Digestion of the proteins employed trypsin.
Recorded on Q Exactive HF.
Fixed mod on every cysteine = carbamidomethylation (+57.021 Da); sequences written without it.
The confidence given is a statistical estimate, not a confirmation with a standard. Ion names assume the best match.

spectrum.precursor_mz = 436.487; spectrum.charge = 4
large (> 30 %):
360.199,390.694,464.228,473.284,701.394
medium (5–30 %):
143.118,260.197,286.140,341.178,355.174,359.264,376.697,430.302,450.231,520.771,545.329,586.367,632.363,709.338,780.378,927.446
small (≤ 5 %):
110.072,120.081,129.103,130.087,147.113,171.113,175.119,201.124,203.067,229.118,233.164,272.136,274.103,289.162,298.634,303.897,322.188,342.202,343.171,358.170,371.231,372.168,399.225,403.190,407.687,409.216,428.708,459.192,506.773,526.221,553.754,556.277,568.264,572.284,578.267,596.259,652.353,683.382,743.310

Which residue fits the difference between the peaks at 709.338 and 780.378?
Observed difference: 71.040. Matching residue: alanine (A). Residue mass: 71.037.

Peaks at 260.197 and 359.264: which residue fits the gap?
Delta = 99.067; match: valine (V) (residue mass 99.068).

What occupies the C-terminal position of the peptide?
Lysine, i.e. K.

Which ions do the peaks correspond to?
147.11  y1
260.20  y2
359.26  y3
430.30  y4
545.33  y5
632.36  y6
322.19  b3
409.22  b4
572.28  b5
709.34  b6
355.17  b6++
780.38  b7
390.69  b7++
927.45  b8
464.23  b8++
520.77  b9++
129.10  y1-H2O
130.09  y1-NH3
274.10  internal ASD
286.14  internal DAV
372.17  internal YHA
399.23  internal DAVI
110.07  H immonium
120.08  F immonium

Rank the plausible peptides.
LAHSYHAFLASDAVIK (99%)

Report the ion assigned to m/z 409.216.
m/z 409.216 is assigned as b4, that is, the first 4 residues (LAHS), charge 1+.

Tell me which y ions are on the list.
y1, y2, y3, y4, y5 and y6.

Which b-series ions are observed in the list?
b3, b4, b5, b6, b7, b8 and b9.

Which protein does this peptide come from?
Ribosomal protein (PPAR00522_LOCUS2490, A0A7S0ULK5, Polytomella parva), residues 102 to 117 (other genes whose proteins hold it: 1).